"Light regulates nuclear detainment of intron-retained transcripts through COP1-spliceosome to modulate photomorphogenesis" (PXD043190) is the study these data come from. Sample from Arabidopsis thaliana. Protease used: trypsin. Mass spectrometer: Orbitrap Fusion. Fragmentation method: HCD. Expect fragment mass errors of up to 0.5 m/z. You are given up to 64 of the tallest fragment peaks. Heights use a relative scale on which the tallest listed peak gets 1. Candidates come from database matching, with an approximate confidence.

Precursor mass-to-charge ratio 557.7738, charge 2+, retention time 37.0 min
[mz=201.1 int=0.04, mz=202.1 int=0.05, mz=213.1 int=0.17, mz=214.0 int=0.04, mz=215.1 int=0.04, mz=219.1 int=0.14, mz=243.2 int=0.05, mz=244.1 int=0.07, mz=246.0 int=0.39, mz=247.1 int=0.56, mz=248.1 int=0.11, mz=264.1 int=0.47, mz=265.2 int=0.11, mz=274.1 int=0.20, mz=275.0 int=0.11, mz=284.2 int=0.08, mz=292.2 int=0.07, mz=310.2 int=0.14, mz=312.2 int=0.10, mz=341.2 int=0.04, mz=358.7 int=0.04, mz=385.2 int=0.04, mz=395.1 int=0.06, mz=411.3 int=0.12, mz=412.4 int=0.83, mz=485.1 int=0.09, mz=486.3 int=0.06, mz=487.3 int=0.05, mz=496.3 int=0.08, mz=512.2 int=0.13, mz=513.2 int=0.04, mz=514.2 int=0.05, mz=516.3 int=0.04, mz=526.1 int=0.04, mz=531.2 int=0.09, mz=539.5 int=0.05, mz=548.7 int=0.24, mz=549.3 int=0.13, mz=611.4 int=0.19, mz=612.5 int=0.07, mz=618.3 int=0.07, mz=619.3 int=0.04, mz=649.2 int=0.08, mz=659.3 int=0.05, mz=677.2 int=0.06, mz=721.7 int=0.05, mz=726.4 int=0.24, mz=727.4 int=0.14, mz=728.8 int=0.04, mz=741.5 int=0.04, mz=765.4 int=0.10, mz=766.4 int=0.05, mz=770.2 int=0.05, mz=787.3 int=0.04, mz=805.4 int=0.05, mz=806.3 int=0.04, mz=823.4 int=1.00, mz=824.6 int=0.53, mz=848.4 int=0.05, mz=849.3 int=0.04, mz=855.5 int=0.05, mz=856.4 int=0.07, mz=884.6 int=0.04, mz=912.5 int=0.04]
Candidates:
* QYPDVTTYK (prob. 99%)
Modifications: none
Theoretical neutral mass: 1113.5342 Da
Precursor mass error: -1.1 ppm
Intensity explained: 52%
Bonds covered: 6 of 8
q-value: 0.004
Residues the ladder does not order: Q1-Y2, Y8-K9
Peak assignments: 264.1 = a2, 274.1 = b2-H2O, 310.2 = y2, 411.3 = y3, 412.4 = y7(2+), 512.2 = y4, 513.2 = y4 isotope, 548.7 = precursor-H2O(2+), 611.4 = y5, 612.5 = y5 isotope, 726.4 = y6, 727.4 = y6 isotope, 787.3 = b7-H2O, 823.4 = y7, 824.6 = y7 isotope